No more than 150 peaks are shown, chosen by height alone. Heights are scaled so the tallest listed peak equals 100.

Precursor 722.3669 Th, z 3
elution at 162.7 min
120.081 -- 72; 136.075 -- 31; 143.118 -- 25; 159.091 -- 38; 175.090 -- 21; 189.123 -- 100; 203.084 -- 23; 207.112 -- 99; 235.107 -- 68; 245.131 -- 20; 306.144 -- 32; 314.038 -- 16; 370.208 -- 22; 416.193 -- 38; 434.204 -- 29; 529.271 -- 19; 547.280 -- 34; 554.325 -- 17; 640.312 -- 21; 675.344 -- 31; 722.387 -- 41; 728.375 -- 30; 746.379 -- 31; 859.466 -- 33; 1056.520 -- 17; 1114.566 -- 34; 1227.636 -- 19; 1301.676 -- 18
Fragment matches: 189.123: y2 | 235.107: b2 | 306.144: b3 | 434.204: b5 | 547.280: b6 | 675.344: b7 | 746.379: b8 | 859.466: b9 | 1301.676: b14 | 416.193: b5-18 | 529.271: b6-18 | 728.375: b8-18 | 207.112: a2 | 175.090: int AM-28 | 203.084: int AM | 245.131: int ML | 370.208: int AGIQ | 120.081: imm F
Match: SFAAGIQALGGTNINDAMLMAV, probability 90%
Modified residues: none
Calculated monoisotopic mass: 2164.0657 Da
Intensity explained: 74%
Taxon: Homo sapiens
Neutral mass: 2164.079 Da
Specificity: one end was not made by the enzyme

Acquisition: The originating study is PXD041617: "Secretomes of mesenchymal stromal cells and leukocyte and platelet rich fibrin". The analysed material came from Homo sapiens. Conditions of this sample: material: L-PRF conditioned medium; extract: conditioned medium, 3 kDa ultrafiltration. Digestion enzyme: trypsin. Instrument = LTQ Orbitrap Elite; fragmentation = HCD.